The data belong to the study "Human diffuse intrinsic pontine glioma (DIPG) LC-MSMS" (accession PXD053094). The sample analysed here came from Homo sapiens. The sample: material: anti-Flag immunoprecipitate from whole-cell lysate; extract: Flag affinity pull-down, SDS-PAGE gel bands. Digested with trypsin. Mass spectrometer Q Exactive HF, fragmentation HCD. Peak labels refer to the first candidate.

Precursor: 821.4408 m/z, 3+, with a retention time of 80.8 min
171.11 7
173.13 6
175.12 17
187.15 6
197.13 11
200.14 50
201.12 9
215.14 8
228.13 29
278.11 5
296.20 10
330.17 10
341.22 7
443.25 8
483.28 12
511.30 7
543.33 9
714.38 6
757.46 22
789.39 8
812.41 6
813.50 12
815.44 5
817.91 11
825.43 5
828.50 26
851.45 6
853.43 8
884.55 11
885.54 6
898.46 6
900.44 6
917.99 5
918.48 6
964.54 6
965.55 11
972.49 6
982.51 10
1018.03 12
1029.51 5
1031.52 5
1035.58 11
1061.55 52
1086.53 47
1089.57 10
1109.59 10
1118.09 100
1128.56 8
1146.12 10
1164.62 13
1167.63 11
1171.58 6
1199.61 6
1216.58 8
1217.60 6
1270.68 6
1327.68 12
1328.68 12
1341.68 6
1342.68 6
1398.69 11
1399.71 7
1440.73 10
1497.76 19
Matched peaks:
- int(GL), 171.11
- int(LS-CO), 173.13
- y1, 175.12
- a2, 200.14
- int(LS), 201.12
- b2, 228.13
- b3, 341.22
- y9++, 483.28
- y7, 757.46
- parent-H2O+++, 815.44
- b14++, 817.91
- y8, 828.50
- b15++, 853.43
- y16++, 917.99
- y9, 965.55
- y17++, 982.51
- y18++, 1018.03
- b19++, 1031.52
- y19++, 1061.55
- y20-NH3++, 1109.59
- y20++, 1118.09
- y21++, 1167.63
- b12, 1398.69
- b13, 1497.76
Rank 1: [Carbamidomethyl]-AVLSAEQLRDEEVHAGLGELLR
Chance of being right: 70%
Observed mass: 2461.301 Da